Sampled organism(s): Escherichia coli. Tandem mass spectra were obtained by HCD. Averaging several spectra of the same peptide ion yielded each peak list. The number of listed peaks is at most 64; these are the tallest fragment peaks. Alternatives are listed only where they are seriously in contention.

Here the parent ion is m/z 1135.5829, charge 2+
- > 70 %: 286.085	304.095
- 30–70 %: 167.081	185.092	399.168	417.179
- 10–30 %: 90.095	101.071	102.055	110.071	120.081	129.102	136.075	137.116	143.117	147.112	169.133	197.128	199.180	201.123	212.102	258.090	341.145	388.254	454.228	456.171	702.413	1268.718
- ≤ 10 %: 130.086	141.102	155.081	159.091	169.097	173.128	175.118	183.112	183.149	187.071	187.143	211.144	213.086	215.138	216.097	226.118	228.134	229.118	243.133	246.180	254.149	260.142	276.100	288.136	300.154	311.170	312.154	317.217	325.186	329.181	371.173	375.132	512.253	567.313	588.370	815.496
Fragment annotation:
ion	m/z
y1	147.112
y2	246.180
y3	317.217
y4	388.254
y6	588.370
y7	702.413
y8	815.496
y12	1268.718
y1-H2O	129.102
y1-NH3	130.086
a1	102.055
Peptide call: EM(+43.99)LIADGIDPNELLNSLAAVK (90%)
Chemical formula: C98H164N24O35S | Theoretical neutral mass: 2269.1512 Da | From protein: DNA-binding protein H-NS (hns, P0ACF8) | Residues the ladder does not order: E1-D9, P10-L13, S16-L17